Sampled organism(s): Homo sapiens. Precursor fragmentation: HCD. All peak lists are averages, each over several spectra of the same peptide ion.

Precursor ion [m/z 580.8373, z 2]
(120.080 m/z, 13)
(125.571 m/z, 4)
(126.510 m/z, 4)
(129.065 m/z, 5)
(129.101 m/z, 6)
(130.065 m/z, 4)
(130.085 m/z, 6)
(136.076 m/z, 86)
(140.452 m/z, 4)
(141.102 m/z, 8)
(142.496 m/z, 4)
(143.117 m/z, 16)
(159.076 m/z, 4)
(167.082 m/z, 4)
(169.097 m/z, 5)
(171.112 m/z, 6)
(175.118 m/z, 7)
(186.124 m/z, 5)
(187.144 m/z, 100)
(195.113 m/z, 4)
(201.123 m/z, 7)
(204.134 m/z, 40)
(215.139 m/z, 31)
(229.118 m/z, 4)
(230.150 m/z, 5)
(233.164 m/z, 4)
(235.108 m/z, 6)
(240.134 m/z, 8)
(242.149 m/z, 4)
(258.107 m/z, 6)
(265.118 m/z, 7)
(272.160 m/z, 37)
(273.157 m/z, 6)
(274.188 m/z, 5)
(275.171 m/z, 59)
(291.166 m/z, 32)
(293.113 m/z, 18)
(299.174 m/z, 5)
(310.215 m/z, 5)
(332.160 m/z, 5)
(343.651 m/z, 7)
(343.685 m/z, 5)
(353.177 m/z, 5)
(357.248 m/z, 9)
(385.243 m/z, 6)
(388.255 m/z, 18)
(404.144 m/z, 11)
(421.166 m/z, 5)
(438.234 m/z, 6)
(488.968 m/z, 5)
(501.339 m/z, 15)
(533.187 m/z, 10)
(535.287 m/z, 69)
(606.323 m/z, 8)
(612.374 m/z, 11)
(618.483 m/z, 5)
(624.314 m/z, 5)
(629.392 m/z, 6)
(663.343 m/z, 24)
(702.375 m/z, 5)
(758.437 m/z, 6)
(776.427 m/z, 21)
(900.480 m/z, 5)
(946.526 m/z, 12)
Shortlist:
#1 TIGIIGAPFSKG: 0.99
Chemical formula: C54H89N13O15
Monoisotopic mass: 1159.6601 Da
Intensity explained: 55%
Cleavages seen: 9 of 11
Source protein: Arginase-1 (ARG1, P05089)
Location: 7-18
Residues the ladder does not order: T1-I2, K11-G12
Marked peaks: 204.13 is y2, 291.17 is y3, 438.23 is y4, 535.29 is y5, 606.32 is y6, 663.34 is y7, 776.43 is y8, 946.53 is y10, 215.14 is b2, 272.16 is b3, 385.24 is b4, 186.12 is y2-H2O, 273.16 is y3-H2O, 187.14 is a2, 357.25 is a4, 129.07 is GA internal, 141.10 is AP-CO internal, 143.12 is IG-CO internal, 169.10 is AP internal, 171.11 is IG internal, 235.11 is FS internal, 242.15 is IGA internal, 332.16 is PFS internal, 120.08 is F immonium